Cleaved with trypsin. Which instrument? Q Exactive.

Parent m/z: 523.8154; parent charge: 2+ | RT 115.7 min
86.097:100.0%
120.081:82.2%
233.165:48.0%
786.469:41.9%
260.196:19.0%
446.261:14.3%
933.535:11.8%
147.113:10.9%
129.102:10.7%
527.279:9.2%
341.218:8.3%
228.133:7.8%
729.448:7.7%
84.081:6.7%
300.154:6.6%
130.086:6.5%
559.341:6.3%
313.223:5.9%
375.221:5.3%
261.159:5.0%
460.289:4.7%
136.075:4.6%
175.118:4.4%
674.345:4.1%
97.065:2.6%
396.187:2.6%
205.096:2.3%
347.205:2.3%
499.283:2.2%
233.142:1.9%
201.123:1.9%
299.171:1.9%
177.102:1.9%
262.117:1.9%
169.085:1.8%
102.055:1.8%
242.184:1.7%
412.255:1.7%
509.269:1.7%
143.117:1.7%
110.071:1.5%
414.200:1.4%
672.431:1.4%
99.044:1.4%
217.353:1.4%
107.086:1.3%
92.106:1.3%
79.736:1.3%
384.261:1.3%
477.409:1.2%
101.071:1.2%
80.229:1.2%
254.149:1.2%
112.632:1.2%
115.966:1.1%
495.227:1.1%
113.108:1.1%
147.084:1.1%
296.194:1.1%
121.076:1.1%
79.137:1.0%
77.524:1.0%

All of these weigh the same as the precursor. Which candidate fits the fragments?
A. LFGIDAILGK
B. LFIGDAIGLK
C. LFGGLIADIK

C - LFGGLIADIK.

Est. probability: 0.99
What each peak is: 86.097 (imm L/I); 120.081 (imm F); 233.165 (a2); 786.469 (y8); 260.196 (y2); 446.261 (y4); 933.535 (y9); 147.113 (y1); 129.102 (y1-H2O); 341.218 (int(GGLI)); 228.133 (int(GGL)); 729.448 (y7); 84.081 (imm K-NH3); 300.154 (int(IAD)); 130.086 (y1-NH3); 559.341 (y5); 375.221 (y3); 261.159 (b2); 205.096 (int(FG)); 177.102 (int(FG-CO)); 262.117 (int(FGG)); 242.184 (y2-H2O); 672.431 (y6)